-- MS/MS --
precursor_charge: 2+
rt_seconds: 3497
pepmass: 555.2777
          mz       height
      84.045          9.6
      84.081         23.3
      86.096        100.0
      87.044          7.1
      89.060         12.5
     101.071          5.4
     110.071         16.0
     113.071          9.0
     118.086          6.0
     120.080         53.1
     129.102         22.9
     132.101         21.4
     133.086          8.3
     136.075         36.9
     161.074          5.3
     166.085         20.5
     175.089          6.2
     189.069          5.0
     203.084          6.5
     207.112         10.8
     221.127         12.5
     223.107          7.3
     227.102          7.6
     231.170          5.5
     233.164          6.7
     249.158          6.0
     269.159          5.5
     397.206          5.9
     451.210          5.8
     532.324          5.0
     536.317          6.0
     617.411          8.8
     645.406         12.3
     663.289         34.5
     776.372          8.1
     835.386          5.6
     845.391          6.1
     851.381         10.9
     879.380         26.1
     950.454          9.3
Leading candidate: RYMPDICVI, probability 98%
Mods: none
Mass error: -0.1 ppm
Bond coverage: 5 of 8
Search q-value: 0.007
Measured neutral mass: 1108.541 Da
Order not shown by the fragments: R1-M3, P4-D5
Marked peaks: y1 at 132.10; y2 at 231.17; b3 at 451.21; b5 at 663.29; b6 at 776.37; b7 at 879.38; a7 at 851.38; internal CV-CO at 175.09; internal CV at 203.08; immonium L/I at 86.10; immonium Y at 136.08

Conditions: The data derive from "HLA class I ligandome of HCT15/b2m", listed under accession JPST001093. The biological material was derived from Homo sapiens. Enzyme: none (no digestion step). Measurements were performed with Q Exactive as the instrument.